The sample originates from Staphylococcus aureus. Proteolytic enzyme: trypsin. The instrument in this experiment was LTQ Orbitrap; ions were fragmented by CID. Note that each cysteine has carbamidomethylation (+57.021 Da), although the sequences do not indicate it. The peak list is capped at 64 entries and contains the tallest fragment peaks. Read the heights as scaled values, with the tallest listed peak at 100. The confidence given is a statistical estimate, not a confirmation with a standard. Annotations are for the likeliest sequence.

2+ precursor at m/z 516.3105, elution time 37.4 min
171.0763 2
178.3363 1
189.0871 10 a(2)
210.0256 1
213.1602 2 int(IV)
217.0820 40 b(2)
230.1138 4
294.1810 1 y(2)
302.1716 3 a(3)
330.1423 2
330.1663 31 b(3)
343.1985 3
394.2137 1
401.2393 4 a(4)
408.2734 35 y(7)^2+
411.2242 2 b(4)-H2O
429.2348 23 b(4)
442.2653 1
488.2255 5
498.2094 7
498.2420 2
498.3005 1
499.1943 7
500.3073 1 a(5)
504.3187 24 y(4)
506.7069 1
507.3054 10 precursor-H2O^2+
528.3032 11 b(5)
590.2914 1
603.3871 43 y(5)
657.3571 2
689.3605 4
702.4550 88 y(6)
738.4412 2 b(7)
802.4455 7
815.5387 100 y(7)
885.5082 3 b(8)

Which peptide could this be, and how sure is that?
#1 SEIVVPIFK (99%)

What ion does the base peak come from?
m/z 815.5387 is due to y(7), that is, the last 7 residues (IVVPIFK), charge 1+.

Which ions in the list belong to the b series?
b2, b3, b4, b5, b7 and b8.